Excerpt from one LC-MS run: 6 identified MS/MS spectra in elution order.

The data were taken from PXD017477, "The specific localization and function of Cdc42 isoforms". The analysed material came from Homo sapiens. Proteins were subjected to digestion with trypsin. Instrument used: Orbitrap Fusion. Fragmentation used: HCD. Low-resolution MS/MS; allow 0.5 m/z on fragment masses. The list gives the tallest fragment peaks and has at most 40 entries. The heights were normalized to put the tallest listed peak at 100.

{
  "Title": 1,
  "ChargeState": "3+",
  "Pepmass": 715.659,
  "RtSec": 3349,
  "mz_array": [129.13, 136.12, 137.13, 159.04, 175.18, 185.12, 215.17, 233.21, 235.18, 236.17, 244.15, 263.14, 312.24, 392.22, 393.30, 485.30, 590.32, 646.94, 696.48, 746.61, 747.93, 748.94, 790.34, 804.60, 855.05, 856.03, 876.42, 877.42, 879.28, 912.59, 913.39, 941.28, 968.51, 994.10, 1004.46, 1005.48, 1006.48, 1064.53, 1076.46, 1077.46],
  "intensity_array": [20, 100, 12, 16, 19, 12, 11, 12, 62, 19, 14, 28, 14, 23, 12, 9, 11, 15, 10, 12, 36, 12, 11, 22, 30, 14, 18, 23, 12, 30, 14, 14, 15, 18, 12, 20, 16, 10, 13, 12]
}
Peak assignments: 175.18 [y1]; 1064.53 [y10]; 590.32 [y11 2+]; 646.94 [y12 2+]; 696.48 [y13 2+]; 747.93 [y14 2+]; 804.60 [y15 2+]; 855.05 [y16 2+]; 912.59 [y17 2+]; 994.10 [y18 2+]; 159.04 [b2]; 136.12 [immonium Y]
Peptide: ASYDTLCVLDGDKDSVNCAR
Assignment confidence: strong

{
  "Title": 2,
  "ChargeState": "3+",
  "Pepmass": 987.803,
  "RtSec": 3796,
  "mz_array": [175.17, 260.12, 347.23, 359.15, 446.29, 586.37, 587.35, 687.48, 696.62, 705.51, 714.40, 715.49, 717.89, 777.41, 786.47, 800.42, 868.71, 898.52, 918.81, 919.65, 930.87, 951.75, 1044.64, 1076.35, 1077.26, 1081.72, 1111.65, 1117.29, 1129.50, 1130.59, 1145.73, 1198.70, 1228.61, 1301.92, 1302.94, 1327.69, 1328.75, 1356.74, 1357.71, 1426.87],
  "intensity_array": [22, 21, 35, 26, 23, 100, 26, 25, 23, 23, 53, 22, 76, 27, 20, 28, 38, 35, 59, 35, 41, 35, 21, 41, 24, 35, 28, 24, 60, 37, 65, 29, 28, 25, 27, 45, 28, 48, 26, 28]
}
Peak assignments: 260.12 [y2]; 1129.50 [y11]; 1228.61 [y12]; 1356.74 [y14]; 1081.72 [y22 2+]; 1117.29 [y23 2+]; 1145.73 [y24 2+]; 1301.92 [y27 2+]; 868.71 [y27 3+]; 359.15 [b4]; 800.42 [b9]; 1111.65 [y11-H2O]; 951.75 [b21-H2O 2+]; 1130.59 [y11 isotope]; 1357.71 [y14 isotope]
Peptide: VGDSPCLGAGGYADNDIGAVSTTGHGESILK
Assignment confidence: strong

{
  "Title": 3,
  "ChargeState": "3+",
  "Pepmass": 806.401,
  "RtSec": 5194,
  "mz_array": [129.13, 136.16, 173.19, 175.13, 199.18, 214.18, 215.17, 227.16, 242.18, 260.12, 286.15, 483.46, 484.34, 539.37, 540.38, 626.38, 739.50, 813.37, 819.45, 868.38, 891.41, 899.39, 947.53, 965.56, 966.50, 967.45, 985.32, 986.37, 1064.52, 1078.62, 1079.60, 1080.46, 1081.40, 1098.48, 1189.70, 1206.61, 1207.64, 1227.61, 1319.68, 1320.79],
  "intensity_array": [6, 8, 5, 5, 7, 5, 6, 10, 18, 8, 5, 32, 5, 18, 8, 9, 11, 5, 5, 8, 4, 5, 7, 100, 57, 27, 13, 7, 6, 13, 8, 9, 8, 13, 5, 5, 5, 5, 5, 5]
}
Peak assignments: 539.37 [y5]; 626.38 [y6]; 739.50 [y7]; 868.38 [y8]; 965.56 [y9]; 483.46 [y9 2+]; 1078.62 [y10]; 1206.61 [y11]; 1319.68 [y12]; 173.19 [b2]; 985.32 [b9]; 1098.48 [b10]; 129.13 [y1-H2O]; 947.53 [y9-H2O]; 1189.70 [y11-NH3]; 286.15 [b3-H2O]; 1080.46 [b10-H2O]; 136.16 [immonium Y]; 540.38 [y5 isotope]; 966.50 [y9 isotope]; 986.37 [b9 isotope]; 1079.60 [y10 isotope]; 1207.64 [y11 isotope]; 1320.79 [y12 isotope]
Peptide: ATMQTYCDAILQIPELSPHSAK
Assignment confidence: strong

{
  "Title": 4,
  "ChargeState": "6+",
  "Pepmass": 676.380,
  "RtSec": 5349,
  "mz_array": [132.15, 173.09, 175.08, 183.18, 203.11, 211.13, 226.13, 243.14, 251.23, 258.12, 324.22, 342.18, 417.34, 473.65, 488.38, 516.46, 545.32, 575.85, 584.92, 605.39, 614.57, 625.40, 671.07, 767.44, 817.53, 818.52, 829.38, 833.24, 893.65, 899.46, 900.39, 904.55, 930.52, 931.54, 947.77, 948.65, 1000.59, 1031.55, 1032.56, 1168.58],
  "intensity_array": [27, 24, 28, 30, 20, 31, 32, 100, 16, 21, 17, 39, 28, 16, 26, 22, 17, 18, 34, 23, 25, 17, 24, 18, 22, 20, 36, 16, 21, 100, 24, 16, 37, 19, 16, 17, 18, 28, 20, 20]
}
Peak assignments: 175.08 [y1]; 488.38 [y4]; 625.40 [y5]; 767.44 [y7]; 930.52 [y8]; 1031.55 [y9]; 516.46 [y9 2+]; 1168.58 [y10]; 584.92 [y10 2+]; 829.38 [y22 3+]; 899.46 [y24 3+]; 243.14 [b2]; 342.18 [b3]; 473.65 [b8 2+]; 226.13 [b2-NH3]; 324.22 [b3-H2O]; 417.34 [y3 or b7 2+]; 931.54 [y8 isotope]; 1032.56 [y9 isotope]
Peptide: NQVPKEHLLVSIPLLINHLQAESIVVHTYAAHALER
Assignment confidence: strong
Elemental formula: C184H298N52O51; Matched intensity: 59%

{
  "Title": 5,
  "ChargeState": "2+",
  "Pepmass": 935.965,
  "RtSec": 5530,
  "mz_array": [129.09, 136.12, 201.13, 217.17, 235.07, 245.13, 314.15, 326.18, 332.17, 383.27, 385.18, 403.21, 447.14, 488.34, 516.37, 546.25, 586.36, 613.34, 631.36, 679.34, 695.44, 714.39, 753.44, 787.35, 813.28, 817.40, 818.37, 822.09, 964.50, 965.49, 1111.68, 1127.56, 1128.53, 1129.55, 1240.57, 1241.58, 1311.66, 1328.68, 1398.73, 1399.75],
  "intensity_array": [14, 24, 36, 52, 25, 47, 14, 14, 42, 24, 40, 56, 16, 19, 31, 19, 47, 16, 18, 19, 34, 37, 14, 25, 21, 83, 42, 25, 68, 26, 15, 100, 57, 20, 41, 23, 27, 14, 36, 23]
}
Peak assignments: 383.27 [y3]; 817.40 [y7]; 964.50 [y8]; 1127.56 [y9]; 1240.57 [y10]; 1311.66 [y11]; 1398.73 [y12]; 822.09 [y14 2+]; 326.18 [b3]; 631.36 [b6]; 129.09 [y1-H2O]; 613.34 [b6-H2O]; 201.13 [a2]; 136.12 [immonium Y]; 818.37 [y7 isotope]; 965.49 [y8 isotope]; 1128.53 [y9 isotope]; 1241.58 [y10 isotope]; 1399.75 [y12 isotope]
Peptide: DIPFSAIYFPCYAHVK
Assignment confidence: strong

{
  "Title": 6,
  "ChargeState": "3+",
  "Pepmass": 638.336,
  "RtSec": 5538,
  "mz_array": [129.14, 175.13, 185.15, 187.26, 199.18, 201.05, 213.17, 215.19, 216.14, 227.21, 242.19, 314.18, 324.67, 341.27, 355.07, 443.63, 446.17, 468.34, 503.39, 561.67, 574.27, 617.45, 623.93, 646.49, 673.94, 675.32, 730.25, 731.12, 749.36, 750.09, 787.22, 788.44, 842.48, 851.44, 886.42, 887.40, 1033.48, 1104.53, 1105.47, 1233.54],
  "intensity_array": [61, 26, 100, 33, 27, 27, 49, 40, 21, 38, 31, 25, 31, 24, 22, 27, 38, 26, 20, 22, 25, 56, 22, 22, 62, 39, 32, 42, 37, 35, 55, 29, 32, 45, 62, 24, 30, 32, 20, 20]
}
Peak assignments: 175.13 [y1]; 446.17 [y4]; 646.49 [y6]; 749.36 [y7]; 886.42 [y8]; 443.63 [y8 2+]; 1033.48 [y9]; 1104.53 [y10]; 1233.54 [y11]; 617.45 [y11 2+]; 673.94 [y12 2+]; 730.25 [y13 2+]; 787.22 [y14 2+]; 213.17 [b2]; 341.27 [b3]; 185.15 [a2]; 574.27 [b10-H2O 2+ or b10-NH3 2+]; 887.40 [y8 isotope]; 1105.47 [y10 isotope]
Peptide: VLQLLLEAFHCAEPSSR
Assignment confidence: strong